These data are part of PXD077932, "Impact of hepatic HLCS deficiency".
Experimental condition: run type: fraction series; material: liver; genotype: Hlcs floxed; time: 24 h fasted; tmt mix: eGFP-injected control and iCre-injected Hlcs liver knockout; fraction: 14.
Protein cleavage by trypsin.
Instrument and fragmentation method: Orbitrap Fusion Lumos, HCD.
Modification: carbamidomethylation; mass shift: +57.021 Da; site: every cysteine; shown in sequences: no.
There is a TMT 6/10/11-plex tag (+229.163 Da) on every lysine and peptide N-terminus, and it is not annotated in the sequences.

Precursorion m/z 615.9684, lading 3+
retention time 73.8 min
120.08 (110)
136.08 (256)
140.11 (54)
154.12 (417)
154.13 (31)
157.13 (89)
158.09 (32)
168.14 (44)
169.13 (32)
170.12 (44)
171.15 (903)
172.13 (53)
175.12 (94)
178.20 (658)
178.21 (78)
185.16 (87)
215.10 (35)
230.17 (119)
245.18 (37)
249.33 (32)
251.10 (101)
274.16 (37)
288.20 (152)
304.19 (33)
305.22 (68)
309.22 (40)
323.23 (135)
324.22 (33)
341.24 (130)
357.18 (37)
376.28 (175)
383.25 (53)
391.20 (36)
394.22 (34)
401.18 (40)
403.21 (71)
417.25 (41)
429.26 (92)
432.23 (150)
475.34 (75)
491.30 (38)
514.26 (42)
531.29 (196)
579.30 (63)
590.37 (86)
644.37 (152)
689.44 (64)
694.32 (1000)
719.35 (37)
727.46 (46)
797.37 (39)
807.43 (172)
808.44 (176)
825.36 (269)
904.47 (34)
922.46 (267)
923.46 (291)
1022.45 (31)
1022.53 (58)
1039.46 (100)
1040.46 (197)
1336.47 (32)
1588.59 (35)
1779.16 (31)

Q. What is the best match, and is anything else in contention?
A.
#1 SDFDMVDYLNELR	0.99

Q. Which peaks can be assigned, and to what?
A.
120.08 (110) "imm. F"
136.08 (256) "imm. Y"
140.11 (54) "n/a"
154.12 (417) "n/a"
154.13 (31) "n/a"
157.13 (89) "n/a"
158.09 (32) "y1-NH3"
168.14 (44) "n/a"
169.13 (32) "n/a"
170.12 (44) "n/a"
171.15 (903) "n/a"
172.13 (53) "n/a"
175.12 (94) "y1"
178.20 (658) "n/a"
178.21 (78) "n/a"
185.16 (87) "n/a"
215.10 (35) "n/a"
230.17 (119) "cleaved tag"
245.18 (37) "n/a"
249.33 (32) "n/a"
251.10 (101) "n/a"
274.16 (37) "n/a"
288.20 (152) "y2"
304.19 (33) "n/a"
305.22 (68) "n/a"
309.22 (40) "n/a"
323.23 (135) "n/a"
324.22 (33) "n/a"
341.24 (130) "n/a"
357.18 (37) "LNE internal"
376.28 (175) "n/a"
383.25 (53) "n/a"
391.20 (36) "YLN internal"
394.22 (34) "n/a"
401.18 (40) "n/a"
403.21 (71) "n/a"
417.25 (41) "y3"
429.26 (92) "n/a"
432.23 (150) "b2"
475.34 (75) "n/a"
491.30 (38) "n/a"
514.26 (42) "y4-NH3"
531.29 (196) "y4"
579.30 (63) "b3"
590.37 (86) "n/a"
644.37 (152) "y5"
689.44 (64) "n/a"
694.32 (1000) "b4"
719.35 (37) "n/a"
727.46 (46) "n/a"
797.37 (39) "a5"
807.43 (172) "y6"
808.44 (176) "y6 iso1"
825.36 (269) "b5"
904.47 (34) "n/a"
922.46 (267) "y7"
923.46 (291) "y7 iso1"
1022.45 (31) "n/a"
1022.53 (58) "n/a"
1039.46 (100) "b7"
1040.46 (197) "n/a"
1336.47 (32) "n/a"
1588.59 (35) "n/a"
1779.16 (31) "n/a"

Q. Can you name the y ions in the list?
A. y1, y2, y3, y4, y5, y6 and y7.

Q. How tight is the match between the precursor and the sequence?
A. Error in ppm: +0.9 (calculated m/z 615.9679).